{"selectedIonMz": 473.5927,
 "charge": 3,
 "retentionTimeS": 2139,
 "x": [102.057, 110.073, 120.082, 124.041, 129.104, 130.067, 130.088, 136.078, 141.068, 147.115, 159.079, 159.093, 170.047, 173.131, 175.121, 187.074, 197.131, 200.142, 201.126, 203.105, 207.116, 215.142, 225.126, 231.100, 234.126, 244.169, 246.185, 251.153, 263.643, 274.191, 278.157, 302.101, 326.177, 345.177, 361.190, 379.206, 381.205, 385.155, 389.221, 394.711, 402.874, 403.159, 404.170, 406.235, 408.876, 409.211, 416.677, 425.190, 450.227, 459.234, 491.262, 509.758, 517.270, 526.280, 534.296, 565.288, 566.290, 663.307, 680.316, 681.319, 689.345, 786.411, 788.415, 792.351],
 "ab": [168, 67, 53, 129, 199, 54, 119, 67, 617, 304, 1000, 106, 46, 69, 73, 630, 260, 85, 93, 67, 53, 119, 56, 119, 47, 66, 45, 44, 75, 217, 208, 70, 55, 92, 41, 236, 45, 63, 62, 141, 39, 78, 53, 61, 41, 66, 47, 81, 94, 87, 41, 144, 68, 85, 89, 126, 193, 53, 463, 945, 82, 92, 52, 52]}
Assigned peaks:
  147.115 y_1
  406.235 y_4
  534.296 y_5
  786.411 b_7
  130.088 y_1-NH3
  159.093 y_3-H2O++
  517.270 y_5-NH3
Proposed peptide: KNLSLDDVQASTK
P(correct): 90%
Lower-ranked matches: none found
Modifications: none
Monoisotopic mass: 1417.7413 Da
Precursor error: +10.6 ppm
Bonds covered: 4 of 12
Residues whose order the peaks leave open: K1-D7, A10-T12

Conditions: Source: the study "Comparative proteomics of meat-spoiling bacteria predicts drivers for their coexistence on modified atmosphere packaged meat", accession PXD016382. Five meat-spoiling bacteria (Brochothrix thermosphacta and four lactic acid bacteria of the genera Carnobacterium and Leuconostoc) were grown in a meat simulation medium under constant aeration with air, 100% N2, 30% CO2/70% O2 or 30% CO2/70% N2. The study asks how oxygen and carbon dioxide reshape each species' proteome, using label-free quantitative proteomics of exponential-phase cells from triplicate cultures. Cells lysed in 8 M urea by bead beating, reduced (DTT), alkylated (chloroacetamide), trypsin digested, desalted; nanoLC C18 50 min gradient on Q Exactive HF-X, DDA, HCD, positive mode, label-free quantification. Conditions of this sample: material: bacterial cells; medium: meat simulation medium; time: exponential growth phase. Digestion of the proteins employed trypsin. Precursors were fragmented using HCD; instrument: Q Exactive HF-X.